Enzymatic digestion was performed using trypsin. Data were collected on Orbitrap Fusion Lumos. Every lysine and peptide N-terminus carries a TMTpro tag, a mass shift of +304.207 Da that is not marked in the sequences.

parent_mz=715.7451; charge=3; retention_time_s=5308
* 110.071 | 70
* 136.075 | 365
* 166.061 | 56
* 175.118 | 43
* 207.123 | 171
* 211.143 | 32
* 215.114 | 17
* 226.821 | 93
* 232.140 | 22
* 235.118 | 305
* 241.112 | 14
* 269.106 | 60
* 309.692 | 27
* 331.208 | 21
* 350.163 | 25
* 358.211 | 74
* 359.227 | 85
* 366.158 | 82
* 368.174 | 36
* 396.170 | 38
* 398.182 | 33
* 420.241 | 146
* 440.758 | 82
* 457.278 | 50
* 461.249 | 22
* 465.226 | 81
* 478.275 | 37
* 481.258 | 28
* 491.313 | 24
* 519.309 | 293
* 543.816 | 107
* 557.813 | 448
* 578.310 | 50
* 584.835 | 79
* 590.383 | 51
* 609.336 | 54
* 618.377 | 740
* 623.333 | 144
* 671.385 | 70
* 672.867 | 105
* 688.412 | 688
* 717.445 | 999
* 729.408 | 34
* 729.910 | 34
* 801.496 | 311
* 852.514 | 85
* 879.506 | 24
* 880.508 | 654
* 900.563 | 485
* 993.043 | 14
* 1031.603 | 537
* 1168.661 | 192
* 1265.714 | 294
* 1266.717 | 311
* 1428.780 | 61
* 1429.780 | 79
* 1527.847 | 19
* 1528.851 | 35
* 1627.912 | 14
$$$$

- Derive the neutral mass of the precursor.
  Result 2144.213 Da; calc: (m/z − 1.00728) × 3.

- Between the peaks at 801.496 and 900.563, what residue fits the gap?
  Spacing 99.067 -> valine (V), residue mass 99.068.

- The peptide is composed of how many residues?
  Its length is 16 residues.

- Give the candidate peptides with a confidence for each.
  DVVVYPHMVIPLFVGR
Estimated probability: 99%

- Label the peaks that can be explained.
  110.071 H immonium | 136.075 Y immonium | 175.118 y1 | 207.123 int. PH-CO | 211.143 int. IP | 215.114 y2-NH3 | 232.140 y2 | 235.118 int. PH | 241.112 int. HM-CO | 269.106 int. HM | 331.208 y3 | 358.211 int. PLF | 366.158 int. PHM | 368.174 int. HMV | 398.182 int. YPH | 420.241 b1 | 457.278 int. PLFV | 461.249 y4-NH3 | 465.226 int. PHMV | 478.275 y4 | 481.258 int. HMVI | 491.313 a2 | 519.309 b2 | 557.813 b7 2+ | 578.310 int. PHMVI | 584.835 y10 2+ | 590.383 a3 | 618.377 b3 | 623.333 b8 2+ | 671.385 y6-NH3 | 672.867 b9 2+ | 688.412 y6 | 717.445 b4 | 729.408 b10 2+ | 729.910 b10 2+ 13C | 801.496 y7 | 852.514 a5 | 880.508 b5 | 900.563 y8 | 1031.603 y9 | 1168.661 y10 | 1265.714 y11 | 1266.717 y11 13C | 1428.780 y12 | 1429.780 y12 13C | 1527.847 y13 | 1528.851 y13 13C

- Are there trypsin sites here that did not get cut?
  The peptide contains none.

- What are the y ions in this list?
  y1, y2, y3, y4, y6, y7, y8, y9, y10, y11, y12 and y13.

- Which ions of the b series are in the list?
  b1, b2, b3, b4, b5, b7, b8, b9 and b10.